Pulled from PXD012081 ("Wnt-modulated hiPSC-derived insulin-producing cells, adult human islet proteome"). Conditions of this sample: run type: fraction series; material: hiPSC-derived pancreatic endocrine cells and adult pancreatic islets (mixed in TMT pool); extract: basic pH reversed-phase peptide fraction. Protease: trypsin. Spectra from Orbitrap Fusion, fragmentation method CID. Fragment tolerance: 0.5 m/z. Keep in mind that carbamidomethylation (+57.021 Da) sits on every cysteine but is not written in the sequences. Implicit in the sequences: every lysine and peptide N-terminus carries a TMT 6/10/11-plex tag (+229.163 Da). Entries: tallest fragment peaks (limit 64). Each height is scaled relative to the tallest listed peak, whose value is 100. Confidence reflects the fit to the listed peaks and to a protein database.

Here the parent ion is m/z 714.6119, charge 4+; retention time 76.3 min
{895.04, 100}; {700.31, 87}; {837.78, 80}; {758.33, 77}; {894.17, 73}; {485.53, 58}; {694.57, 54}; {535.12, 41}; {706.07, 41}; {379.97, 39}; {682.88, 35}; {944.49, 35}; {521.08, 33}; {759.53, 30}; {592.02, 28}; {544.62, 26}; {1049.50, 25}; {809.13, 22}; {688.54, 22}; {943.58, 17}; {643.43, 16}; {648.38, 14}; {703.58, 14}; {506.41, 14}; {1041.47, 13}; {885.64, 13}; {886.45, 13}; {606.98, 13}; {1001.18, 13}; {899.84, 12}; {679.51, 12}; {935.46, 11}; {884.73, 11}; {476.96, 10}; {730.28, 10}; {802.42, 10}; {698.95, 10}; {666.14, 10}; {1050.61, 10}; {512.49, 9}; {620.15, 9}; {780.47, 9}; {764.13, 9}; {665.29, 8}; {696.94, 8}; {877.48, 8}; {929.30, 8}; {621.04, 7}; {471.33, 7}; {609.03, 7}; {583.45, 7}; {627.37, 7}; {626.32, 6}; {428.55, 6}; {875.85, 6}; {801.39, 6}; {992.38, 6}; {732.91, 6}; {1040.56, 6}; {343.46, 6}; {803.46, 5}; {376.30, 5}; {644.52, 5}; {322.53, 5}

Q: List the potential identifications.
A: {"LYHDPNVNGGTELEPVEGNPYRR": "99%"}

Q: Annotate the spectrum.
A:
y9++ 544.62
y10++ 609.03
y11++ 665.29
y13++ 780.47
y13+++ 521.08
y14++ 809.13
y15++ 837.78
y18++ 1001.18
y19++ 1049.50
y19+++ 700.31
b1+ 343.46
b2+ 506.41
b3+ 643.43
b3++ 322.53
b4+ 758.33
b4++ 379.97
b5++ 428.55
b6++ 485.53
b7++ 535.12
b8++ 592.02
b12++ 764.13
b3+ M+1 644.52

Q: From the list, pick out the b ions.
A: b1, b2, b3, b4, b5, b6, b7, b8 and b12.

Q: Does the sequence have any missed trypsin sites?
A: 1, C-terminal to R22.

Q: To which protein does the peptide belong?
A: Nuclear pore complex protein Nup107 (NUP107, P57740), residues 383 to 405.